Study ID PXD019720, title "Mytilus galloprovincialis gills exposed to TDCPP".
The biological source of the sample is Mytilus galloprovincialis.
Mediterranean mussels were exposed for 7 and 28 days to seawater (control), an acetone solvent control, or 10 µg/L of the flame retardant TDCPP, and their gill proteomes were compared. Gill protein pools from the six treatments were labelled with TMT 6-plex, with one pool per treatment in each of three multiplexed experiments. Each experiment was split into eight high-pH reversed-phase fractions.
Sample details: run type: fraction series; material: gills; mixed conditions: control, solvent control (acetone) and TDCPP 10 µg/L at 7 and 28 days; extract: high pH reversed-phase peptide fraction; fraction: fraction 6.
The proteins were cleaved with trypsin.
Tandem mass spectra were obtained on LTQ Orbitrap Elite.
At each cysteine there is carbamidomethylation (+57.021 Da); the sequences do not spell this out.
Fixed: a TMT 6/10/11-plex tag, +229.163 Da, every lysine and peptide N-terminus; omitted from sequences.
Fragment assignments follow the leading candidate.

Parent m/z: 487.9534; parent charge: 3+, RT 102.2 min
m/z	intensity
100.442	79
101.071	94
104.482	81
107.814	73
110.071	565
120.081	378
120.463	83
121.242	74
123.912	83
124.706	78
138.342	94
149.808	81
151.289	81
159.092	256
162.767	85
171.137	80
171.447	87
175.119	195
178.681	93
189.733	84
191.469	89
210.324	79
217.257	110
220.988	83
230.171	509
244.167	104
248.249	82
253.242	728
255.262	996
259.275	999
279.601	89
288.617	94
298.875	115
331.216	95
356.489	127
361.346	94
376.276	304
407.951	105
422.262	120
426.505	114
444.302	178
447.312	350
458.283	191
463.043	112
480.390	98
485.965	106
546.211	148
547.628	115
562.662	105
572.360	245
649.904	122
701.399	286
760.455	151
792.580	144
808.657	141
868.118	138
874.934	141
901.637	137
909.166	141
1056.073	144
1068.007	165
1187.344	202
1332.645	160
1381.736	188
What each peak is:
| m/z | ion |
|---|---|
| 101.071 | imm. Q |
| 159.092 | imm. W |
| 230.171 | intact tag |
| 331.216 | b1 |
| 376.276 | y1 |
| 444.302 | b2 |
| 447.312 | y2 |
| 572.360 | b3 |
| 701.399 | b4 |
Putative peptide: TIQEWQAK
Reliability: highly likely
Not ruled out: none
Mods: only the fixed ones | Formula: C61[13C]8H110N14[15N]2O18 | Calculated monoisotopic mass: 1460.8393 Da | Explained intensity: 20% | Bond coverage: 6 of 7 | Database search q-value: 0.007